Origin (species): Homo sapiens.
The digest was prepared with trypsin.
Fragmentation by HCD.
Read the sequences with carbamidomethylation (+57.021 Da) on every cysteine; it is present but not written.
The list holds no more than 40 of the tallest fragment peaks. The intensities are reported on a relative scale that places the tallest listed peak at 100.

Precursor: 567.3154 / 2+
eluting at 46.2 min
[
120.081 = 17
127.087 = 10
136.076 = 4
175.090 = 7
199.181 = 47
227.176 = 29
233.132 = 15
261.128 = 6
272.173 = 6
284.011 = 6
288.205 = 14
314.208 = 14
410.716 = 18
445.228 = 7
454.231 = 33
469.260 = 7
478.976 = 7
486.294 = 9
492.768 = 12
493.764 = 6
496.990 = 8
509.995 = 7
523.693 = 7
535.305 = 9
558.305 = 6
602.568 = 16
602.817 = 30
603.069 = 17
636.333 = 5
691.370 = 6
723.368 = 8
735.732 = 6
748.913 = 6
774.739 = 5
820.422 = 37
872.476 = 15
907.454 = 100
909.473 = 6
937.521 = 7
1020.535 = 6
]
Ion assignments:
ion	m/z
y5	636.333
y6	723.368
y7	820.422
y7²⁺	410.716
y8	907.454
y8²⁺	454.231
y9	1020.535
b2	227.176
b3	314.208
y8-H2O²⁺	445.228
a2	199.181
p-H2O²⁺	558.305
immonium F	120.081
Top candidate: IISPSFDNIK
Confidence: almost certain, 99%
Precursor mass error: +3.0 ppm
Intensity explained: 57%
From protein: Polypeptide N-acetylgalactosaminyltransferase 18 (GALNT18, Q6P9A2)
Species: Homo sapiens